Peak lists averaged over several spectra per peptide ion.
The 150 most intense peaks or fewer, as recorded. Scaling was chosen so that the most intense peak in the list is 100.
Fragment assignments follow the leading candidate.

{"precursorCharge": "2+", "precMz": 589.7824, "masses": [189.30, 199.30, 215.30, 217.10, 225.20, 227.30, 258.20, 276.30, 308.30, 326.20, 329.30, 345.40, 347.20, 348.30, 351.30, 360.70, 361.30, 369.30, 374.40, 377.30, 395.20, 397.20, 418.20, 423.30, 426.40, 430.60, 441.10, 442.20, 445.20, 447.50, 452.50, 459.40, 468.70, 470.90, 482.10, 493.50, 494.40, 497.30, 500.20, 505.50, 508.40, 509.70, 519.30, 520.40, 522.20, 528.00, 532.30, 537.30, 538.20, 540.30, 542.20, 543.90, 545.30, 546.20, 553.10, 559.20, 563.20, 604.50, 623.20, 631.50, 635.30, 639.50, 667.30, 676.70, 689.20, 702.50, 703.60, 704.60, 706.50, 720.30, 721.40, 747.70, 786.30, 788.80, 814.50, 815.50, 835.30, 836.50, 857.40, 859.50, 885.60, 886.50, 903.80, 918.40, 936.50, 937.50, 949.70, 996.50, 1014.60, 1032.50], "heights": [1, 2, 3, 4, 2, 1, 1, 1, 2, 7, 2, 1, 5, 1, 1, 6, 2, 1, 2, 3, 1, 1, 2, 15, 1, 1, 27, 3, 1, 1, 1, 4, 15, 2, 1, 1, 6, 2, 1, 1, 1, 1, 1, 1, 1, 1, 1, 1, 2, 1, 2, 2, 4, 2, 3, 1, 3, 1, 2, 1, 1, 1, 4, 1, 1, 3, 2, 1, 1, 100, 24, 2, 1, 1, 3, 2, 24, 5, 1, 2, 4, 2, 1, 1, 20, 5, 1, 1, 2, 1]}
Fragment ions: {"347.20": "y3 +AEK", "494.40": "y4 +F", "623.20": "y5 +E", "720.30": "y6 +P", "360.70": "y6++", "835.30": "y7 +D", "418.20": "y7++", "936.50": "y8 +T", "468.70": "y8++", "459.40": "b4", "702.50": "y6-H2O", "225.20": "b2-H2O", "326.20": "b3-H2O", "441.10": "b4-H2O", "667.30": "b6-H2O", "814.50": "b7-H2O", "885.60": "b8-H2O", "1014.60": "b9-H2O", "215.30": "a2", "442.20": "b4-H2O isotope", "721.40": "y6 isotope", "886.50": "b8-H2O isotope", "937.50": "y8 isotope"}
ID: EITDPEFAEK
Estimated confidence: 0.99
Modifications: none
Formula: C52H79N11O20
Calculated monoisotopic mass: 1177.5503 Da
Share of listed intensity explained: 71%
Cleavages seen: 6 of 9
Protein match: Uncharacterized oxidoreductase pbr1 (pbr1, O13822)
Location: 341-350
Protein's organism: Schizosaccharomyces pombe

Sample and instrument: The biological source of the sample is Schizosaccharomyces pombe. The peptide ions were fragmented by CID. Fragment tolerance: 0.5 m/z.